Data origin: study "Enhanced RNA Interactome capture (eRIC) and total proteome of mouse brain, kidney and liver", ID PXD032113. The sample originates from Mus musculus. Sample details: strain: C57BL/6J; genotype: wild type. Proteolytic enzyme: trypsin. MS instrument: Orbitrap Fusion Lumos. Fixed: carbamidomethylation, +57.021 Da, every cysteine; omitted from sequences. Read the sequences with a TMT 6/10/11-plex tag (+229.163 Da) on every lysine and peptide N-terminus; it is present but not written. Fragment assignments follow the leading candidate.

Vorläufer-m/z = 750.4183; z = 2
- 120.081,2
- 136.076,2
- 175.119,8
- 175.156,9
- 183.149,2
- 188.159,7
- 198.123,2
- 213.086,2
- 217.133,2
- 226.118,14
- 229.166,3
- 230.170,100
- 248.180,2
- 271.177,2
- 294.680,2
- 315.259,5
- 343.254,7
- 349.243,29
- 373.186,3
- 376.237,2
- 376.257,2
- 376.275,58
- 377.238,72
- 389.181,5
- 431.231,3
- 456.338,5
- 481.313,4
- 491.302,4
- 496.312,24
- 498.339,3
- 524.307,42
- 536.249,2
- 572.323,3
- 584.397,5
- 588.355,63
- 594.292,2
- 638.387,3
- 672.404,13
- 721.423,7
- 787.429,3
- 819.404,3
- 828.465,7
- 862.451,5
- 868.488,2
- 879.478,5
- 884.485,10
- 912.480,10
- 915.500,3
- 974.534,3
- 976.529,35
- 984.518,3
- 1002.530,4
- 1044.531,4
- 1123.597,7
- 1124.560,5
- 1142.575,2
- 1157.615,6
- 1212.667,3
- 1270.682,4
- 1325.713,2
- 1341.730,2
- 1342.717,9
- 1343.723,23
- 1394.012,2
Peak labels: 376.275 y1 +K, 491.302 y2 +D, 588.355 y3 +P, 879.478 y5 +QY, 976.529 y6 +P, 1123.597 y7 +F, 377.238 b1 +F, 524.307 b2 +F, 912.480 b5 +PQY, 1124.560 b7 +PD, 862.451 y5-NH3, 349.243 a1, 496.312 a2, 884.485 a5, 198.123 int PQ-CO, 213.086 int PD, 226.118 int PQ, 373.186 int FPQ, 389.181 int PQY, 536.249 int FPQY, 120.081 imm F, 136.076 imm Y, 230.170 whole tag
Suggested sequence: FFPQYPDK
Est. probability: 99%
PTMs: only the fixed ones
Molecular formula: C68[13C]8H108N12[15N]2O17
Theoretical neutral mass: 1498.8226 Da
Precursor error: -0.4 ppm
Share of listed intensity explained: 73%
Bond coverage: 6 of 7
Protein: CCR4-NOT transcription complex subunit 1 (Cnot1, Q6ZQ08)
Residues: 900-907
Organism: Mus musculus
Order taken from the database: Q4-Y5